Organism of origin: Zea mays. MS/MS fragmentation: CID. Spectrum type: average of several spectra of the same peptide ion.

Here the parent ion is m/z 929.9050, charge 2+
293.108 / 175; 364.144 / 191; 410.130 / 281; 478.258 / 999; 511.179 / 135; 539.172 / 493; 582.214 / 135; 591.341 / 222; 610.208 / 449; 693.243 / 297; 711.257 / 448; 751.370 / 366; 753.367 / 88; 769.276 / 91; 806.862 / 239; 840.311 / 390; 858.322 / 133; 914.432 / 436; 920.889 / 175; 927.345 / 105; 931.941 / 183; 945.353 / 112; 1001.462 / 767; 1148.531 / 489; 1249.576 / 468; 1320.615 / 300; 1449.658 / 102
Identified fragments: int(YE) at 293.108, int(YEA) at 364.144, b3 at 410.130, y4 at 478.258, a4 at 511.179, b4 at 539.172, a5 at 582.214, y5 at 591.341, b5 at 610.208, b6-H2O at 693.243, b6 at 711.257, y6 at 751.370, y13²⁺ at 806.862, b7-H2O at 840.311, b7 at 858.322, y7 at 914.432, p-H2O²⁺ at 920.889, b8-H2O at 927.345, b8 at 945.353, y8 at 1001.462, y9 at 1148.531, y10 at 1249.576, y11 at 1320.615, y12 at 1449.658
ID: DMYEATFSYC(cam)LPSFK
Estimated confidence: 99%
Runners-up: n/a
Formula: C85H119N17O26S2
Calculated monoisotopic mass: 1857.7954 Da
Intensity explained: 96%